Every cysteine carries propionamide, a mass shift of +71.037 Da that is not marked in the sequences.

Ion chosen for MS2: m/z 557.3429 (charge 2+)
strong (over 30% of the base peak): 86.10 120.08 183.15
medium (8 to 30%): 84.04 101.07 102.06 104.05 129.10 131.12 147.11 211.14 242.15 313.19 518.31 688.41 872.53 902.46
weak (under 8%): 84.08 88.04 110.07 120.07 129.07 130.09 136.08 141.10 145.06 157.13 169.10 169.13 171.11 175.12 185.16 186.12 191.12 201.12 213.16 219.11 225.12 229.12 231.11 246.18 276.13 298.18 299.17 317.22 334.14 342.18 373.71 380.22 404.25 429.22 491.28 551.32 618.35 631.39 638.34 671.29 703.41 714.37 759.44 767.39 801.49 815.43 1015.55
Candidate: LQALGLPFVR (0.99)
PTMs: none | Formula: C53H88N14O12 | Calculated monoisotopic mass: 1112.6706 Da | Precursor error: +0.6 ppm | Intensity explained: 57% | Bond coverage: 6 of 9 | Source protein: 2-(3-amino-3-carboxypropyl)histidine synthase subunit 1 (DPH1, Q3SYT1) | Species: Bos taurus | Observed mass: 1112.671 Da | Stretches of unproven order: L1-Q2, P7-V9
Matched peaks:
175.12: y1
518.31: y4
631.39: y5
688.41: y6
801.49: y7
872.53: y8
242.15: b2
313.19: b3
225.12: b2-NH3
171.11: int LG
183.15: int LP-CO
211.14: int LP
84.04: Imm-Q-NH3
86.10: Imm-L/I
101.07: Imm-Q
120.08: Imm-F

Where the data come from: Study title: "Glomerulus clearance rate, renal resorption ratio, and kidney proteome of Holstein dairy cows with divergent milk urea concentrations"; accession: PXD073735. In terms of species, the sample is from Bos taurus. The sample: strain: German Holstein; material: kidney cortex and medulla; medium: total mixed ration, 15% crude protein. The proteins had been digested by trypsin. Acquisition instrument: Q Exactive HF.